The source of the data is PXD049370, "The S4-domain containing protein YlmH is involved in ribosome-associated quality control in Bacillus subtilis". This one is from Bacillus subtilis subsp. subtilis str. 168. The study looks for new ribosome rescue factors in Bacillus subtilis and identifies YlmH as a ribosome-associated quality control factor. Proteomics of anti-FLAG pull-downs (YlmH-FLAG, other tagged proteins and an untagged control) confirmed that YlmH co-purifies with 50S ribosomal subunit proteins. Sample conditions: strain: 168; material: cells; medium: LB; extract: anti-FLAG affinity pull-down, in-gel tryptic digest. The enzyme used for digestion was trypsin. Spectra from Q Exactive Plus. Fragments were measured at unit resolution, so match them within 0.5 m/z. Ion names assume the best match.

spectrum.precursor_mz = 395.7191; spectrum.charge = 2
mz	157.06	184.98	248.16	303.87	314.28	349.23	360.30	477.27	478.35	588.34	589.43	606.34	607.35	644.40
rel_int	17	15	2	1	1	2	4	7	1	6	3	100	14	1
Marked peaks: y2 +TK at 248.16 | y3 +T at 349.23 | y4 +Q at 477.27 | y5 +E at 606.34 | y6²⁺ +I at 360.30 | b2 +AI at 184.98 | b6 at 644.40 | y5-H2O at 588.34 | a2 at 157.06 | y4 M+1 at 478.35 | y5-H2O M+1 at 589.43 | y5 M+1 at 607.35
Possible identities:
1. AIEQTTK [99%]
PTMs: none; Matched intensity: 99%; Cleavages seen: 6 of 6; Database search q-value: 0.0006; Source protein: DEAD-box ATP-dependent RNA helicase CshA (cshA, P96614); Residues: 355-361; Organism: Bacillus subtilis